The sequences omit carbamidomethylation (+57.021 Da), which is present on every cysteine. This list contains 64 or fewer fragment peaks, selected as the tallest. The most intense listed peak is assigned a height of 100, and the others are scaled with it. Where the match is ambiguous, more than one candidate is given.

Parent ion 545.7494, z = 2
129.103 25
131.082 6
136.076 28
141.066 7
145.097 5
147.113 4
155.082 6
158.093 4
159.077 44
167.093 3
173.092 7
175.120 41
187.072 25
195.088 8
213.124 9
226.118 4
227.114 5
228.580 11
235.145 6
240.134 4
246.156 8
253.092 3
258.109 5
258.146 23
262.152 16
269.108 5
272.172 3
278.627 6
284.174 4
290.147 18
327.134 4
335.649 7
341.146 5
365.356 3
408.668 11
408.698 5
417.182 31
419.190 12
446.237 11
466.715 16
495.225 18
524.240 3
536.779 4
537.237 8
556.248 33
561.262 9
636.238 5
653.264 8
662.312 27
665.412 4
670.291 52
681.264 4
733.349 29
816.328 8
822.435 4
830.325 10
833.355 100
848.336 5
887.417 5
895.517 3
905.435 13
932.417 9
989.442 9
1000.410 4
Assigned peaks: 833.36 y6; 670.29 y5; 159.08 b2; 175.12 y1; 556.25 y4; 417.18 y6^2; 136.08 immonium Y; 258.15 b3; 495.23 y8^2; 290.15 y2; 466.72 y7^2; 419.19 y3; 408.67 y6-17^2; 989.44 y8; 932.42 y7; 537.24 precursor-17^2; 816.33 y6-17; 653.26 y5-17; 335.65 y5^2; 141.07 b2-18; 278.63 y4^2; 131.08 a2; 158.09 y1-17; 240.13 b3-18; 327.13 y5-17^2
First choice: TGVYNHEDR, 99%
Modifications: none; Chemical formula: C45H67N15O17; Theoretical neutral mass: 1089.4839 Da; Mass error: +0.3 ppm; Bond coverage: 8 of 8; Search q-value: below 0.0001; From protein: Centrosomal protein of 120 kDa (CEP120, Q8N960); Species: Homo sapiens; Stretches of unproven order: none

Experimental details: The sample under study is from Homo sapiens. Sample details: material: stress granule immunoprecipitate; genotype: FUS P525L; treatment: anti-GFP pull-down (GFP-G3BP1); stress: sodium arsenite 0.5 mM. Cleaved with trypsin. Instrument: Orbitrap Exploris 480 (fragmentation by HCD).